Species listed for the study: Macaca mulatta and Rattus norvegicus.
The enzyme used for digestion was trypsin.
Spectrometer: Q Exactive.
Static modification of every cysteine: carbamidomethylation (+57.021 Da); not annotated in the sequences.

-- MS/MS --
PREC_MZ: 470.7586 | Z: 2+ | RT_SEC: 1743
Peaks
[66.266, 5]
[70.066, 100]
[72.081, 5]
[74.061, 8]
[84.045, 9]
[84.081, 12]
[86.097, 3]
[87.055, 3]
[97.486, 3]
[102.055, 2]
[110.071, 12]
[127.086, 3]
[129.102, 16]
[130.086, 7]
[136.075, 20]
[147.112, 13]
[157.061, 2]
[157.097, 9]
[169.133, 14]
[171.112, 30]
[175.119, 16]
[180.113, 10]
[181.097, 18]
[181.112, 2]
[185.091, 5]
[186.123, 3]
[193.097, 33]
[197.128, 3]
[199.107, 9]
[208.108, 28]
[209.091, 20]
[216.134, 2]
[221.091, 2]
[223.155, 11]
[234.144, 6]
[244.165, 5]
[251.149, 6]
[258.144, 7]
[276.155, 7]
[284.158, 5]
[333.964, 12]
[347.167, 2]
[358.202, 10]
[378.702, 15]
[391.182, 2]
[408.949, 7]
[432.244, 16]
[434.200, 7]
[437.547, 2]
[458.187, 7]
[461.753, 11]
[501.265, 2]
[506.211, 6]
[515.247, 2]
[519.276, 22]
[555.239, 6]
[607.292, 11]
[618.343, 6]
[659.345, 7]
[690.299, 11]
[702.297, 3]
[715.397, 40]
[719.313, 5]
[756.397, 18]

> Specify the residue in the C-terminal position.
It is lysine (K).

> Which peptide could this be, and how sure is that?
1. QPPVSPTSK (confidence 0.99)

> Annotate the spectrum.
immonium P = 70.066 | y7 = 715.397 | b2-H2O = 208.108 | y5 = 519.276 | b2-NH3 = 209.091 | y4 = 432.244 | y1-H2O = 129.102 | int PV-CO = 169.133 | y1 = 147.112 | immonium K-NH3 = 84.081 | p-H2O(2+) = 461.753 | y7(2+) = 358.202 | int SP-CO = 157.097 | immonium Q-NH3 = 84.045 | immonium T = 74.061 | y1-NH3 = 130.086 | y6 = 618.343 | y2 = 234.144 | int SP = 185.091 | int PVS = 284.158 | immonium V = 72.081 | int PV = 197.128 | y5-H2O = 501.265 | y2-H2O = 216.134
Another precursor seems to contribute: TPPSSGEPPKSGDR (3+), giving y1 = 175.119 | b2 = 199.107 | y3 = 347.167 | y4 = 434.200 | y6 = 659.345 | y7 = 756.397